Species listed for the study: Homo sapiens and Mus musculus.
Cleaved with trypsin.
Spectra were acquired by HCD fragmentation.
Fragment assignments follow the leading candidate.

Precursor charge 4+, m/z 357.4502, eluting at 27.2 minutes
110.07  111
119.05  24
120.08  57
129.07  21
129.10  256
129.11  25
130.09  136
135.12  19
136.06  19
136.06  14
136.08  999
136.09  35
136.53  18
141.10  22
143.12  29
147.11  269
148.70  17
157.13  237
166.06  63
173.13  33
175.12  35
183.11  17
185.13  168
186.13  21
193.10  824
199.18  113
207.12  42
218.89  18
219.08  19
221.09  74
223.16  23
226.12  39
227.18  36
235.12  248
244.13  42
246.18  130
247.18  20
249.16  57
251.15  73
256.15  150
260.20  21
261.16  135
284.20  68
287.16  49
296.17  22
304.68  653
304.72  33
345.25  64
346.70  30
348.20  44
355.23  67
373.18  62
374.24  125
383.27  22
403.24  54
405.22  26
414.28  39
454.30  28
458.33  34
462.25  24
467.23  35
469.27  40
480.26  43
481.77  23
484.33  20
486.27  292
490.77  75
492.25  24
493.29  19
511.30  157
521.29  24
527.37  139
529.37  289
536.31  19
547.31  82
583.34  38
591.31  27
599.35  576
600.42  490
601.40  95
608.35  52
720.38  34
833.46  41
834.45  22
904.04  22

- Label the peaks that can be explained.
  m/z 147.11: y1 +K
m/z 261.16: y2 +N
m/z 374.24: y3 +L
m/z 511.30: y4 +H
m/z 256.15: y4++
m/z 608.35: y5 +P
m/z 304.68: y5++
m/z 490.77: y8++ +TRD
m/z 547.31: y9++ +L
m/z 221.09: b2 +GY
m/z 129.10: y1-H2O
m/z 130.09: y1-NH3
m/z 244.13: y2-NH3
m/z 296.17: y5-NH3++
m/z 481.77: y8-H2O++
m/z 193.10: a2
m/z 199.18: int. LL-CO
m/z 207.12: int. PH-CO
m/z 223.16: int. HL-CO
m/z 227.18: int. LL
m/z 235.12: int. PH
m/z 251.15: int. HL
m/z 348.20: int. PHL
m/z 373.18: int. TRD
m/z 462.25: int. PHLN
m/z 484.33: int. LLTR
m/z 486.27: int. LTRD
m/z 110.07: immonium H
m/z 129.11: immonium R
m/z 136.08: immonium Y

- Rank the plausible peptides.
  GYLLTRDPHLNK
ID confidence: 0.99